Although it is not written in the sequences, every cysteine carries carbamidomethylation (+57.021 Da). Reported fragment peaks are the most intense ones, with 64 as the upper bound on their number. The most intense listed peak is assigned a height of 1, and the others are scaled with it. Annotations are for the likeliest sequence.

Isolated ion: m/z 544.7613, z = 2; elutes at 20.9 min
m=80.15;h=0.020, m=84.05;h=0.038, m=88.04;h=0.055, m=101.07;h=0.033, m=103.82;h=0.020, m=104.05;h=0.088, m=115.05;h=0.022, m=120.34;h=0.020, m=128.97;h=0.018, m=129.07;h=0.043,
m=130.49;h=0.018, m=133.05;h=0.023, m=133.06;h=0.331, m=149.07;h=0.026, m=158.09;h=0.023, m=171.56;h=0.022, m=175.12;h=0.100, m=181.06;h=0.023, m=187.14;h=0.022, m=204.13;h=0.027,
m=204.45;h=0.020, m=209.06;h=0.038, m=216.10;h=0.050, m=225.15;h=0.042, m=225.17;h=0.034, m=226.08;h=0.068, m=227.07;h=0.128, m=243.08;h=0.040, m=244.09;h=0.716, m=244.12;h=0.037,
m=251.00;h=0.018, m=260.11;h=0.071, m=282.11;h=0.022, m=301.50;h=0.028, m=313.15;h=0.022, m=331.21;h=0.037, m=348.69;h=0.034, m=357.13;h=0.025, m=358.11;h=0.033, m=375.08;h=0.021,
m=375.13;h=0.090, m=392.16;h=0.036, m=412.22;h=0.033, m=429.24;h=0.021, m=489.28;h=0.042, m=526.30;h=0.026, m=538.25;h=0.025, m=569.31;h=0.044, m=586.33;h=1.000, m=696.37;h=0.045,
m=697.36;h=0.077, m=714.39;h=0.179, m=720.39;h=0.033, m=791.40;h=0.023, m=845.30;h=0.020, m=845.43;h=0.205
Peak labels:
- Q-NH3 immonium, 84.05
- a1, 88.04
- Q immonium, 101.07
- M immonium, 104.05
- y1-NH3, 158.09
- y1, 175.12
- a2, 216.10
- b2-H2O, 226.08
- b2-NH3, 227.07
- b2, 244.09
- int. QM, 260.11
- int. PGTG, 313.15
- y3, 331.21
- y7-H2O^2, 348.69
- b3-H2O, 357.13
- b3-NH3, 358.11
- b3, 375.13
- int. PGTGV, 412.22
- y5, 489.28
- y6-NH3, 569.31
- y6, 586.33
- y7-NH3, 697.36
- y7, 714.39
- y8, 845.43
Top candidate: DQMQPGTGVR (confidence 0.99)
Modifications: none; Theoretical neutral mass: 1087.5080 Da; From protein: Preprotein translocase subunit YajC (yajC, A0ABY6I297); Residues: 35-44; Species: Streptomyces peucetius; Neutral mass: 1087.508 Da

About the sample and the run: Organism: Streptomyces peucetius subsp. caesius. Enzyme used for proteolysis: trypsin. The peptide ions were fragmented by HCD; the mass spectrometer was Q Exactive HF.